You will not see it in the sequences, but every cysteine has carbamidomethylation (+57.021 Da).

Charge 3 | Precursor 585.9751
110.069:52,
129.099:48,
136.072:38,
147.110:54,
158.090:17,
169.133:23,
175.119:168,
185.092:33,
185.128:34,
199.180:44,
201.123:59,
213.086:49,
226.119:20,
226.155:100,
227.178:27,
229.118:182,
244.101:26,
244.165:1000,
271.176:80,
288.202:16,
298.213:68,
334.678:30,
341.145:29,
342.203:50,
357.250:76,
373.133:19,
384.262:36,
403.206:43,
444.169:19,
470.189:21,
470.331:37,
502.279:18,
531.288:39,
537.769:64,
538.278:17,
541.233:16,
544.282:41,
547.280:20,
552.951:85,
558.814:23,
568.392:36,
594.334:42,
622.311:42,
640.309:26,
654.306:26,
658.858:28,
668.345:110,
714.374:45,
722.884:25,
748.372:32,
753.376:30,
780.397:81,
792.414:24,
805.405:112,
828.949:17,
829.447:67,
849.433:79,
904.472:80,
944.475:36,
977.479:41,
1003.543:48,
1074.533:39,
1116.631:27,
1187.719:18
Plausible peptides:
1. VPDQEALVVHHENIR | near certain, 99%
Modifications: none
Mass error: -1.7 ppm
Matched intensity: 33%
Protein match: Medium-chain acyl-CoA ligase ACSF2, mitochondrial (ACSF2, Q17QJ1)
Species: Bos taurus
Fragment matches:
m/z 158.090: y1-NH3
m/z 169.133: a2
m/z 175.119: y1
m/z 271.176: y2-NH3
m/z 288.202: y2
m/z 334.678: y5^2+
m/z 341.145: internal PDQ
m/z 373.133: internal DQE
m/z 403.206: y6^2+
m/z 444.169: internal DQEA
m/z 470.189: internal PDQE
m/z 502.279: y8^2+
m/z 531.288: y4
m/z 552.951: y14^3+
m/z 558.814: y9^2+
m/z 594.334: y10^2+
m/z 654.306: internal PDQEAL
m/z 658.858: y11^2+
m/z 668.345: y5
m/z 714.374: y12-NH3^2+
m/z 722.884: y12^2+
m/z 753.376: b7
m/z 780.397: y13^2+
m/z 805.405: y6
m/z 904.472: y7
m/z 1003.543: y8
m/z 1116.631: y9

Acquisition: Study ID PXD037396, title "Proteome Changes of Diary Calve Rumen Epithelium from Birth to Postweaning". Organism(s): Bos taurus. Conditions of this sample: strain: Holstein; material: rumen epithelium. Proteolysis was carried out with trypsin. MS2 spectra: HCD, acquired on Q Exactive HF.